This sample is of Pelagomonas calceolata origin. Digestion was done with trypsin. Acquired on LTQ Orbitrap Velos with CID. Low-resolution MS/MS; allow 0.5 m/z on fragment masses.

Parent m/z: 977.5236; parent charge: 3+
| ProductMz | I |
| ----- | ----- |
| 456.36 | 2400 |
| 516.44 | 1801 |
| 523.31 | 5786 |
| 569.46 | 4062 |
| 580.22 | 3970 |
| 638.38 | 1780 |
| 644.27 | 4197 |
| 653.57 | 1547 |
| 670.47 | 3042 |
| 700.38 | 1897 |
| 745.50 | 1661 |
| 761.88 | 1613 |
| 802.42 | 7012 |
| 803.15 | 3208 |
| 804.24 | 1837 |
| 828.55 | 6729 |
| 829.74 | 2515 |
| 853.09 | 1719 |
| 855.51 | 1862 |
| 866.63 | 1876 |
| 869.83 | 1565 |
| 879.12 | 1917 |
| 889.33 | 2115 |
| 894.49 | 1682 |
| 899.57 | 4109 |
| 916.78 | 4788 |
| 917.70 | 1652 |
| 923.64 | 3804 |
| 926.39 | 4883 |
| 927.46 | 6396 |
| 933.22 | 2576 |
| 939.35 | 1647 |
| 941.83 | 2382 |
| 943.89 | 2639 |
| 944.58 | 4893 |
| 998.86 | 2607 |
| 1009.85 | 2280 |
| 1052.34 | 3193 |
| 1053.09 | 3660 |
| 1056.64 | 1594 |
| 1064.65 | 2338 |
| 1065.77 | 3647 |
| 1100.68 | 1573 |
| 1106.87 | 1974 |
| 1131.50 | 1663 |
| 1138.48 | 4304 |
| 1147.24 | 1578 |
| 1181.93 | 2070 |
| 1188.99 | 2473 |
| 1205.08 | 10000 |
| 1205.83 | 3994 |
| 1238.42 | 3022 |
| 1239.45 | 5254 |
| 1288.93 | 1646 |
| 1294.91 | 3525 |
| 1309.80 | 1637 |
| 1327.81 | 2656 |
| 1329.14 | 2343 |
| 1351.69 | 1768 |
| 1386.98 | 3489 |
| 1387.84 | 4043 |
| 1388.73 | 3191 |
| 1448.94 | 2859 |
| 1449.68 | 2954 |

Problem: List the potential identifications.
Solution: [+229.1629]-LLLSGDAAEIDNSDEYK[+229.1629]DFK[+229.1629]
ID confidence: 0.99
Could also be: n/a

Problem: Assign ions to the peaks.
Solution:
- b18^2, 1205.08
- y9^2, 802.42
- b6, 828.55
- y2, 523.31
- y11^2, 916.78
- y16^2, 1138.48
- b7, 899.57
- b3, 569.46
- y19^2, 1294.91
- y14^2, 1052.34
- y18^2, 1238.42
- b11, 1327.81
- b6 isotope, 829.74
- b2, 456.36
- y17^2, 1181.93
- y3, 638.38
- y8^2, 745.50
- b11-H2O, 1309.80
- b17^2, 1147.24
- y15-H2O^2, 1100.68

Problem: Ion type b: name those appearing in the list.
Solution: b2, b3, b6, b7, b11, b17 and b18.